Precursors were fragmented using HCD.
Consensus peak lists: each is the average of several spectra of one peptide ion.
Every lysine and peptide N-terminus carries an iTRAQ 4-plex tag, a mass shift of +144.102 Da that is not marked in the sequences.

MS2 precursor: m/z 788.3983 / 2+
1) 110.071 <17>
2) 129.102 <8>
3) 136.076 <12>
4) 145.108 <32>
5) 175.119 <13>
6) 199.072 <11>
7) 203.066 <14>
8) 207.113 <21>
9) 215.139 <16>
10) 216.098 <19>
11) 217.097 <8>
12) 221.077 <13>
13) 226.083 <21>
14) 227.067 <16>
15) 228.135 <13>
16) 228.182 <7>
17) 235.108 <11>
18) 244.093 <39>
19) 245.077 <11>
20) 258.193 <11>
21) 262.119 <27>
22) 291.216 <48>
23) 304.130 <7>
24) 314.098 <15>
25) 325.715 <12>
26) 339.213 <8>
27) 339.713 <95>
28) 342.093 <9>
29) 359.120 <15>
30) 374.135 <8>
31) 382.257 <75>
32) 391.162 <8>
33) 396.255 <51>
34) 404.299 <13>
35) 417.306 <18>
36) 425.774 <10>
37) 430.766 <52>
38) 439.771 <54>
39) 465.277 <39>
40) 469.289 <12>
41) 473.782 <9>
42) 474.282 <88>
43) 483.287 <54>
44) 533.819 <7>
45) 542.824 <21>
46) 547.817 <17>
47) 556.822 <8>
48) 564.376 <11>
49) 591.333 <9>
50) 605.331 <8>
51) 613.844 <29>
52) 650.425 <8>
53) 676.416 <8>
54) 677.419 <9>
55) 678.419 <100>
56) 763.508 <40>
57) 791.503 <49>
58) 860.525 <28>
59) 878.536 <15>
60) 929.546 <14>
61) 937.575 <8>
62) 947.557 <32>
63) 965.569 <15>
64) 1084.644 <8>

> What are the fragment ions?
145.11: intact tag, 203.07: y2-H2O+, 207.11: SF-CO internal, 216.10: NE-CO internal, 217.10: SF-H2O internal, 221.08: y2+, 226.08: NE-H2O internal, 227.07: ED-H2O internal, 228.14: NI internal, 235.11: SF internal, 244.09: NE internal, 245.08: ED internal, 262.12: FN internal, 359.12: NED internal, 391.16: FNE internal, 417.31: b1+, 430.77: b5-H2O++, 439.77: b5++, 474.28: b6-H2O++, 483.29: b6++, 547.82: b7-H2O++, 556.82: b7++, 564.38: b2+, 605.33: b8-NH3++, 613.84: b8++, 650.43: a3+, 678.42: b3+, 763.51: a4+, 791.50: b4+, 860.53: b5-H2O+, 878.54: b5+, 937.58: a6+, 947.56: b6-H2O+, 965.57: b6+

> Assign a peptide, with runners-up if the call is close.
KFNISSFNEDS (near certain)

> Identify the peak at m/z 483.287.
For m/z 483.287, the assignment is b6++: the first 6 residues (KFNISS), charge 2+.

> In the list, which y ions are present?
y2.

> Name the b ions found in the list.
b1, b2, b3, b4, b5, b6, b7 and b8.